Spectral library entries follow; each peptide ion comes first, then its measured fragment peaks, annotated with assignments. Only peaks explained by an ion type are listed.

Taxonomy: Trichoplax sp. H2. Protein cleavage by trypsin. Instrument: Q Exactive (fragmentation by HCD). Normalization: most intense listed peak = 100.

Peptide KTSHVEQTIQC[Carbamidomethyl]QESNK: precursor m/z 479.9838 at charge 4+
456.233	100% = b8^2+
447.227	80% = b8-18^2+
477.231	51% = y4
765.313	45% = y6
348.188	43% = y3
147.113	40% = y1
405.709	32% = b7^2+
588.260	31% = y5-17
133.043	29% = immonium C(cam)
876.346	28% = y7-17
261.155	26% = y2
605.288	25% = y5
289.095	25% = internal QC[Carbamidomethyl]
503.768	25% = b9-18^2+
512.772	24% = b9^2+
911.455	22% = b8
397.195	22% = b7-17^2+
459.220	20% = y4-18
553.309	19% = b5
341.680	17% = b6^2+
244.127	9% = y2-17
454.240	9% = b4
294.142	8% = y5-18^2+
Match confidence: confident